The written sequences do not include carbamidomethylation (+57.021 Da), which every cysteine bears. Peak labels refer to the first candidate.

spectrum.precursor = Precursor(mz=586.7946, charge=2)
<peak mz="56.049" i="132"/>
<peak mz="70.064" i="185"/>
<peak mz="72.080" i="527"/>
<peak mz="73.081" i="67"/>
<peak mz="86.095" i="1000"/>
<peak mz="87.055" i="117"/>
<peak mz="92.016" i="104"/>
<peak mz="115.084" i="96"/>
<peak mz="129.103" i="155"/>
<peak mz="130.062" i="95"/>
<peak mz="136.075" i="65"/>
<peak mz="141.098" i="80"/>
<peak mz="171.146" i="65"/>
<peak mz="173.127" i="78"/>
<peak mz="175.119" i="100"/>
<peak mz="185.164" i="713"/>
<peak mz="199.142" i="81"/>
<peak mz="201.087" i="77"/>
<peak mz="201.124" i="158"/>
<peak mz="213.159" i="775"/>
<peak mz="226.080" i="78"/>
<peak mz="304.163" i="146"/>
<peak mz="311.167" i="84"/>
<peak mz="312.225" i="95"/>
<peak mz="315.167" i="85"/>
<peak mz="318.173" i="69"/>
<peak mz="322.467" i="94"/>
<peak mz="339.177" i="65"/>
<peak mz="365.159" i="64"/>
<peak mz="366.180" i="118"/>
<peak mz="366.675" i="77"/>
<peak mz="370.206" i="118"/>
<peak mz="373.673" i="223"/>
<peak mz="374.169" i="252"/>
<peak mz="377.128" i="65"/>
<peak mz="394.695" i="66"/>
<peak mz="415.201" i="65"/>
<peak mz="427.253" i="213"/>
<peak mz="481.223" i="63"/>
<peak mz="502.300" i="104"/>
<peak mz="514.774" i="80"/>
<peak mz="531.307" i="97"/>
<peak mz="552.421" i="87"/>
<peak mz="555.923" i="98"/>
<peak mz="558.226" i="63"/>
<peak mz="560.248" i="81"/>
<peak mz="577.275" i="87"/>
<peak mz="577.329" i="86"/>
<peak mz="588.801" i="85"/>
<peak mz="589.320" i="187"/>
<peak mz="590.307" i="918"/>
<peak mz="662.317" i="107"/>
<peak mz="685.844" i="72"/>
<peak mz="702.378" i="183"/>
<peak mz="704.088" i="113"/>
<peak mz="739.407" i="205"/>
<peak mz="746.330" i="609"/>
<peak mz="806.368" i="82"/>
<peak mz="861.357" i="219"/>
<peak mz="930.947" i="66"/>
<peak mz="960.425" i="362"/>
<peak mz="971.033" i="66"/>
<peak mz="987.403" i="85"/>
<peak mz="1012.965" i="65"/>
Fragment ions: immonium P at 70.064 | immonium V at 72.080 | immonium L/I at 86.095 | y1 at 175.119 | a2 at 185.164 | VV internal at 199.142 | b2 at 213.159 | y2 at 304.163 | b3 at 312.225 | y6-NH3++ at 365.159 | y6++ at 373.673 | b4 at 427.253 | y6 at 746.330 | y7 at 861.357 | y8 at 960.425
Best hit: LVVDPETDER
Match confidence: 0.98
Modifications: none
Elemental formula: C49H81N13O20
Monoisotopic mass: 1171.5721 Da
Mass error: +2.2 ppm
Explained intensity: 49%
Backbone bonds with an ion: 5 of 9
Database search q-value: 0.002
Peptide ends: one end was not made by the enzyme

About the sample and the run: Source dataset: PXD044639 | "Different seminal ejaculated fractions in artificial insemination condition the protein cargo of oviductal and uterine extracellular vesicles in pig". The material is from Sus scrofa domesticus. Recorded for this sample: strain: Large White x Landrace crossbred sows; time: day 6 after onset of estrus or insemination; method: Agilent 6550 Q-TOF, reversed-phase C18, positive ESI, auto MS/MS. Proteolysis: trypsin. The method of fragmentation was CID.